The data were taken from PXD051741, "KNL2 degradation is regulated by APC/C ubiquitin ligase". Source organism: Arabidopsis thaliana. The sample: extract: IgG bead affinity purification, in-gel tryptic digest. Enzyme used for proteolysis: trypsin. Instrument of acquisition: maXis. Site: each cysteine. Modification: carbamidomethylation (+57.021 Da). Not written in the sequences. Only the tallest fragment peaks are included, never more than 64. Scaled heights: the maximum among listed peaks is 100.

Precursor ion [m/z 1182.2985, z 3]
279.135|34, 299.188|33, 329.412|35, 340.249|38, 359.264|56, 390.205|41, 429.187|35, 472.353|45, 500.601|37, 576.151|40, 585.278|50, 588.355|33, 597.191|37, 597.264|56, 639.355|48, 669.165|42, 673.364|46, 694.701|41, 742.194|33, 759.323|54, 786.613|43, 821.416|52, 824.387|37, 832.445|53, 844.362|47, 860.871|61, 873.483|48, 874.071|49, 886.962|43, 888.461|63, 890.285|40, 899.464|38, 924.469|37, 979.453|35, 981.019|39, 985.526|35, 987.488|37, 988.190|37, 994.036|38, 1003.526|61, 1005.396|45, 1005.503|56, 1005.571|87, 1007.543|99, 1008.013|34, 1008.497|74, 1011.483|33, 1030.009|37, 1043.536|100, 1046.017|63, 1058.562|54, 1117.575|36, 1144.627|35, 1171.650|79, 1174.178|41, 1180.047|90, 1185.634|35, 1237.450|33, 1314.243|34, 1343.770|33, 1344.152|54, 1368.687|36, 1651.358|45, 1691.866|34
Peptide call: DGIEIGVITYTVLVDWMANLGLIEEAEQLLVK (confidence 60%)
Observed mass: 3543.874 Da
Assignments:
279.135|34 [?], 299.188|33 [?], 329.412|35 [?], 340.249|38 [?], 359.264|56 [y3+], 390.205|41 [?], 429.187|35 [?], 472.353|45 [y4+], 500.601|37 [?], 576.151|40 [?], 585.278|50 [b6+], 588.355|33 [?], 597.191|37 [?], 597.264|56 [?], 639.355|48 [?], 669.165|42 [?], 673.364|46 [?], 694.701|41 [?], 742.194|33 [?], 759.323|54 [?], 786.613|43 [?], 821.416|52 [?], 824.387|37 [?], 832.445|53 [?], 844.362|47 [?], 860.871|61 [?], 873.483|48 [?], 874.071|49 [?], 886.962|43 [?], 888.461|63 [?], 890.285|40 [?], 899.464|38 [?], 924.469|37 [?], 979.453|35 [?], 981.019|39 [?], 985.526|35 [?], 987.488|37 [?], 988.190|37 [?], 994.036|38 [?], 1003.526|61 [?], 1005.396|45 [?], 1005.503|56 [?], 1005.571|87 [?], 1007.543|99 [?], 1008.013|34 [?], 1008.497|74 [?], 1011.483|33 [?], 1030.009|37 [?], 1043.536|100 [b10-H2O+], 1046.017|63 [?], 1058.562|54 [y9+], 1117.575|36 [?], 1144.627|35 [?], 1171.650|79 [y10+], 1174.178|41 [?], 1180.047|90 [?], 1185.634|35 [?], 1237.450|33 [?], 1314.243|34 [?], 1343.770|33 [?], 1344.152|54 [?], 1368.687|36 [?], 1651.358|45 [?], 1691.866|34 [?]